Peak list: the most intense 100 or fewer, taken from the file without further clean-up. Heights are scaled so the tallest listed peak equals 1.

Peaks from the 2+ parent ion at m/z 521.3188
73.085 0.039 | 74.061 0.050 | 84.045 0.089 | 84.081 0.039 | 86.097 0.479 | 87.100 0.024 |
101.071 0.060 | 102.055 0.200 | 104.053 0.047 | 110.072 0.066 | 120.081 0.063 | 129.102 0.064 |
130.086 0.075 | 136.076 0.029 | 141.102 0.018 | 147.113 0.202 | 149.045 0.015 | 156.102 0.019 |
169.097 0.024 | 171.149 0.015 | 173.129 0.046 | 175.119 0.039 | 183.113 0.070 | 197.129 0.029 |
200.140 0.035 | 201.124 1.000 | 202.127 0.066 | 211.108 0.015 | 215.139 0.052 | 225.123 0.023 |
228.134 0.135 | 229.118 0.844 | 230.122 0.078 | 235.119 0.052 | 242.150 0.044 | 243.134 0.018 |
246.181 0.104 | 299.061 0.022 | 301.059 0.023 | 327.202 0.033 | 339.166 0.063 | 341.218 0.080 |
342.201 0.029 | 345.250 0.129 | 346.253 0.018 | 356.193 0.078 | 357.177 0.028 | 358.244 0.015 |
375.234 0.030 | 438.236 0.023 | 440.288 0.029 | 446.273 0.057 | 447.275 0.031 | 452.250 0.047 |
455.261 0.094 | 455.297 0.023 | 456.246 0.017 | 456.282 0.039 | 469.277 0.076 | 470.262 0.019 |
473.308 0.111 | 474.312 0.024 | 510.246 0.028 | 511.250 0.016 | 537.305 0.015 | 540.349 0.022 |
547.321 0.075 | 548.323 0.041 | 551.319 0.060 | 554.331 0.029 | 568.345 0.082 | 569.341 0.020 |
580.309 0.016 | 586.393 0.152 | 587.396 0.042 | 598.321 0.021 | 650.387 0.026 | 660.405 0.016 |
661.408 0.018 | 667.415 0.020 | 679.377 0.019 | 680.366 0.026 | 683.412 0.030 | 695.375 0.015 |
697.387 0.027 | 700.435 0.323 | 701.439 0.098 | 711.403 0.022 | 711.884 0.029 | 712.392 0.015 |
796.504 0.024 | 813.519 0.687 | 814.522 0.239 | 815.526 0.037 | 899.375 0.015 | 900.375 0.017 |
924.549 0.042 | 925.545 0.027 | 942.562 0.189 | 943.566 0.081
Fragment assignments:
147.11: y1 +K
246.18: y2 +V
345.25: y3 +V
473.31: y4 +Q
586.39: y5 +L
700.44: y6 +N
813.52: y7 +L
942.56: y8 +E
229.12: b2 +VE
342.20: b3 +L
456.25: b4 +N
697.39: b6 +LQ
129.10: y1-H2O
130.09: y1-NH3
455.30: y4-H2O
456.28: y4-NH3
683.41: y6-NH3
924.55: y8-H2O
211.11: b2-H2O
438.24: b4-H2O
551.32: b5-H2O
679.38: b6-H2O
680.37: b6-NH3
201.12: a2
200.14: internal LN-CO
215.14: internal EL-CO
225.12: internal EL-H2O
228.13: internal LN
242.15: internal LQ
243.13: internal EL
327.20: internal QVV
339.17: internal ELN-H2O
341.22: internal LNL
356.19: internal NLQ
357.18: internal ELN
440.29: internal LQVV
455.26: internal NLQV
469.28: internal LNLQ
470.26: internal ELNL
84.05: Imm-E-H2O
84.08: Imm-K-NH3
86.10: Imm-L/I
101.07: Imm-Q
102.06: Imm-E
87.10: Imm-L/I 13C
202.13: a2 13C
230.12: b2 13C
346.25: y3 13C
474.31: y4 13C
587.40: y5 13C
701.44: y6 13C
814.52: y7 13C
815.53: y7 13C2
925.55: y8-H2O 13C
943.57: y8 13C
Best candidate: VELNLQVVK
Confidence in the match: 99%
Other possibilities: none found
Modified residues: none
Formula: C47H84N12O14
Monoisotopic mass: 1040.6230 Da
Precursor mass error: +0.0 ppm
Matched intensity: 82%
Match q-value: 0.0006
Protein match: Phasin (phaP1, Q0KBV4)
Residues: 34-42
Protein's organism: Cupriavidus necator
Specificity: one end was not made by the enzyme

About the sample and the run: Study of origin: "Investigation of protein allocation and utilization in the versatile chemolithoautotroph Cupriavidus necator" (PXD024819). The sample derives from Cupriavidus necator H16. Enzyme used for proteolysis: trypsin. MS instrument: Q Exactive HF | fragmentation: HCD.